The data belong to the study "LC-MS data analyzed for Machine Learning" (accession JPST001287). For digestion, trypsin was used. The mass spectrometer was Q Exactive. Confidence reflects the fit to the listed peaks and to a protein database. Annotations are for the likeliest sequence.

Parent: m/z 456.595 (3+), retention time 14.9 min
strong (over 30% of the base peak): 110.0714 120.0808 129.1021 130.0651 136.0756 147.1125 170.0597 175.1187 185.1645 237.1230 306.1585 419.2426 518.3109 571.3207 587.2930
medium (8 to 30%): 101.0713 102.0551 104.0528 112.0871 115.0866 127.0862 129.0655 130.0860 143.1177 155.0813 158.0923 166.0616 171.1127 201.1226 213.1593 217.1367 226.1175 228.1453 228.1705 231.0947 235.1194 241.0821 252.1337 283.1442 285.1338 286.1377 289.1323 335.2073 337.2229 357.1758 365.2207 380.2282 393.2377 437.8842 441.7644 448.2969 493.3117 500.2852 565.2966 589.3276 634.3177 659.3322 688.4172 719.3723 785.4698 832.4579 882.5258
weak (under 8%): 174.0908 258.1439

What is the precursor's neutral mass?
It comes to 1366.763 Da, via (m/z − 1.00728) × 3.

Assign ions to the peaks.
{"175.1187": "y1 +R", "306.1585": "y2 +M", "419.2426": "y3 +I", "518.3109": "y4 +V", "688.4172": "y6 +GI", "785.4698": "y7 +P", "393.2377": "y7++", "882.5258": "y8 +P", "441.7644": "y8++", "158.0923": "y1-NH3", "289.1323": "y2-NH3", "241.0821": "b2-H2O", "235.1194": "b4-NH3++", "565.2966": "b5-H2O", "719.3723": "b7-H2O", "832.4579": "b8-H2O", "102.0551": "a1", "231.0947": "a2", "252.1337": "internal-PPG", "365.2207": "internal-PPGI", "380.2282": "internal-KPPG", "104.0528": "M immonium", "112.0871": "R-NH3 immonium"}

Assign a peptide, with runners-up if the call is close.
EEVKPPGIVIMR
ID confidence: 99%
Other possibilities: none found

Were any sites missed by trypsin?
No missed cleavages.

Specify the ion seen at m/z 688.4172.
The ion y6 gives the peak at m/z 688.4172; it corresponds to the last 6 residues (GIVIMR), charge 1+.

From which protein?
Phytanoyl-CoA dioxygenase, peroxisomal (Phyh, O35386), residues 91 to 102.

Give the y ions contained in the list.
y1, y2, y3, y4, y6, y7 and y8.